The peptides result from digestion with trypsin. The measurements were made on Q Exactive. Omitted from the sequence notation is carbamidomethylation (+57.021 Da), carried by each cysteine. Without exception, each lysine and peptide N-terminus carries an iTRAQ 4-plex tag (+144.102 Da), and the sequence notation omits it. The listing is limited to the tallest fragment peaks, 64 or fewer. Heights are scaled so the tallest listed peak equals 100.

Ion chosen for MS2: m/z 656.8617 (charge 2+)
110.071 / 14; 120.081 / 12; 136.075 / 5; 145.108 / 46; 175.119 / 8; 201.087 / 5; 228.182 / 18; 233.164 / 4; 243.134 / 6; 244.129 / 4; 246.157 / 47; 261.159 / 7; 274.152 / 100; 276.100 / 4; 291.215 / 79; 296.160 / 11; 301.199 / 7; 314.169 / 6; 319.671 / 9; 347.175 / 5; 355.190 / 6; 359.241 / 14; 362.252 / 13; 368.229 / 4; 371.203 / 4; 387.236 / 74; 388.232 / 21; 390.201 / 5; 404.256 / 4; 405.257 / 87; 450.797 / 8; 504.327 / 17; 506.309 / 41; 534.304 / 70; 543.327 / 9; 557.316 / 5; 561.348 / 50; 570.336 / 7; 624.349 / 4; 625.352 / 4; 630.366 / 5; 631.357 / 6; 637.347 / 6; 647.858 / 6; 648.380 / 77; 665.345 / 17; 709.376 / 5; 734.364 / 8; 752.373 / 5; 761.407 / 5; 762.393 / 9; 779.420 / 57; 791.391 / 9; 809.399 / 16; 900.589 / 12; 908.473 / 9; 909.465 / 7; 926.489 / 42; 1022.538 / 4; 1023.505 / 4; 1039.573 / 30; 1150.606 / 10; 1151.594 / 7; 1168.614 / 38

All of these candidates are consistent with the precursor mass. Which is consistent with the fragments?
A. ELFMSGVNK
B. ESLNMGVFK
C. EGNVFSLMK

The answer is A. Totals of matched b and y ions: 15 for A, 3 for B and 3 for C.

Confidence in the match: 99%
Peak labels:
  120.081 imm F
  145.108 whole tag
  233.164 internal LF-CO
  244.129 internal SGV
  246.157 a1+
  261.159 internal LF
  274.152 b1+
  276.100 internal MSG
  291.215 y1+
  359.241 a2+
  387.236 b2+
  388.232 y2-NH3+
  405.257 y2+
  504.327 y3+
  506.309 a3+
  534.304 b3+
  561.348 y4+
  630.366 y5-H2O+
  631.357 y5-NH3+
  637.347 a4+
  647.858 prec-H2O++
  648.380 y5+
  665.345 b4+
  734.364 b5-H2O+
  752.373 b5+
  761.407 y6-H2O+
  762.393 y6-NH3+
  779.420 y6+
  791.391 b6-H2O+
  809.399 b6+
  908.473 b7+
  909.465 y7-NH3+
  926.489 y7+
  1022.538 y8-NH3+
  1039.573 y8+